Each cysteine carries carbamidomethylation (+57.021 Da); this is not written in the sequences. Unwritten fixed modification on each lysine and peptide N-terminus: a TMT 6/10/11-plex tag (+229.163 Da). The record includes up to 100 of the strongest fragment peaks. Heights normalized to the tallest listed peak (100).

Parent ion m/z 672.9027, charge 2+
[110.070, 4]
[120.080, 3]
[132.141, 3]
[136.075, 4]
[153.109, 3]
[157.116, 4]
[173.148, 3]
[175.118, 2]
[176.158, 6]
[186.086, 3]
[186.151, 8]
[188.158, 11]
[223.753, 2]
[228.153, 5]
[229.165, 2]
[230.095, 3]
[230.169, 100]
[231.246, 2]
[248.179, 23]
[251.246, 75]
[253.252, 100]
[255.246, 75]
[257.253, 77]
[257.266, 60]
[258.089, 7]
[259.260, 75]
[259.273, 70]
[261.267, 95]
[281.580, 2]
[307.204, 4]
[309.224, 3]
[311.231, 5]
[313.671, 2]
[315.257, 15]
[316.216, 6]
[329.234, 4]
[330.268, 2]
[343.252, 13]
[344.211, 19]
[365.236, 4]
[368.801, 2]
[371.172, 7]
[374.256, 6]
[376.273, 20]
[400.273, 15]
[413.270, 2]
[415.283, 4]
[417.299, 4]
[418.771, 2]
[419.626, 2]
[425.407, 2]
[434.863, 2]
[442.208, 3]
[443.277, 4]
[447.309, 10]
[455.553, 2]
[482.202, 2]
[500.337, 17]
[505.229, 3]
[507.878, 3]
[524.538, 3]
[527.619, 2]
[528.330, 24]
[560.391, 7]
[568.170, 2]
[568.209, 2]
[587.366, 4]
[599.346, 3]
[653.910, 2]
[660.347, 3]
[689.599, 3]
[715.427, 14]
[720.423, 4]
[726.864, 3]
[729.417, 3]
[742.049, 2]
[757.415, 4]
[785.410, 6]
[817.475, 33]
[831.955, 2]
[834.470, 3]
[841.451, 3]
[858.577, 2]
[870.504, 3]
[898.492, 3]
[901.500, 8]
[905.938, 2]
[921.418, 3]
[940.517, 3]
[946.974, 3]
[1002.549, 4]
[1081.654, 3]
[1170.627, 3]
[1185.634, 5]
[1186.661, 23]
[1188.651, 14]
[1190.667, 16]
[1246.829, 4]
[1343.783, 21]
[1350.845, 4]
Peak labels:
| m/z | ion |
|---|---|
| 376.273 | y1 +K |
| 447.309 | y2 +A |
| 560.391 | y3 +L |
| 720.423 | y4 +C |
| 817.475 | y5 +P |
| 1002.549 | y7 +GQ |
| 343.252 | b1 +L |
| 400.273 | b2 +G |
| 528.330 | b3 +Q |
| 785.410 | b5 +PC |
| 898.492 | b6 +L |
| 315.257 | a1 |
| 500.337 | a3 |
| 757.415 | a5 |
| 870.504 | a6 |
| 230.169 | intact tag |
Assignment: LGQPCLAK - 0.90
Mods: only the fixed ones
Calculated mass: 1343.8001 Da
Precursor mass error: -6.9 ppm
Explained intensity: 22%
Bond coverage: 7 of 7
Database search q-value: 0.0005
Observed mass: 1343.791 Da
Residues the ladder does not order: none

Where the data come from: The sample analysed here came from Mytilus galloprovincialis. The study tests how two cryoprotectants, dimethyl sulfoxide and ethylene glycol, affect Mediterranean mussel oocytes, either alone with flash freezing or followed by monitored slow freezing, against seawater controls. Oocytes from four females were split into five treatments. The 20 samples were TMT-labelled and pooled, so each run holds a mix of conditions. Recorded for this sample: material: oocytes; multiplexed conditions: seawater control, DMSO 1.5 M, ethylene glycol 1.5 M, each cryoprotectant with flash freezing or monitored slow freezing; fraction: 7. Proteolysis: trypsin. Tandem mass spectra were obtained on LTQ Orbitrap Elite.